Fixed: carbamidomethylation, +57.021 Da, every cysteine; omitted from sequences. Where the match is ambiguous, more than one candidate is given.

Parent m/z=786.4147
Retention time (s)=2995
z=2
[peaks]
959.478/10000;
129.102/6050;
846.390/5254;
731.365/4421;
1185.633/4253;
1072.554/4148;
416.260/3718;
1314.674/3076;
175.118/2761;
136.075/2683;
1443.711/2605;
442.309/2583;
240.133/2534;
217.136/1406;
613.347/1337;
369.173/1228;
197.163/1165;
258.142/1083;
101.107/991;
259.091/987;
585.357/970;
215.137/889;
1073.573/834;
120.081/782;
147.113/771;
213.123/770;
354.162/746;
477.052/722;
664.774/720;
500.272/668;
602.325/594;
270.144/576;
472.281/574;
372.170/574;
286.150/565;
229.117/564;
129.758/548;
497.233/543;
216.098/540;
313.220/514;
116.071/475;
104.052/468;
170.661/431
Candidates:
- KEELLIDEADLQR: high, 99%
PTMs: none | Chemical formula: C67H114N18O25 | Calculated mass: 1570.8203 Da | Error: -3.4 ppm | Intensity explained: 67% | Cleavages seen: 10 of 12 | Protein: Transcription termination factor Rho (rho, A0AA87NL78) | Position in protein: 490-502 | Measured neutral mass: 1570.815 Da
Fragment matches: 101.107 -> a1, 175.118 -> y1, 229.117 -> internal ID, 240.133 -> b2-H2O, 258.142 -> b2, 259.091 -> internal EE, 286.150 -> y2-NH3, 369.173 -> b3-H2O, 416.260 -> y3, 500.272 -> b4, 585.357 -> a5, 602.325 -> y5, 613.347 -> b5, 731.365 -> y6, 846.390 -> y7, 959.478 -> y8, 1072.554 -> y9, 1185.633 -> y10, 1314.674 -> y11, 1443.711 -> y12

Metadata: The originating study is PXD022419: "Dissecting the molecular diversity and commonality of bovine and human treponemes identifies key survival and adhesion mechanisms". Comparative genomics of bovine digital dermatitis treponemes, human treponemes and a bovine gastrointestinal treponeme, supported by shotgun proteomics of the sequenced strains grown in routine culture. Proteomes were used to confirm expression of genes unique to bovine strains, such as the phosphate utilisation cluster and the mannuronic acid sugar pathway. Sample details: material: cell pellet. The proteins were cleaved with trypsin. Note that the instrument was Q Exactive.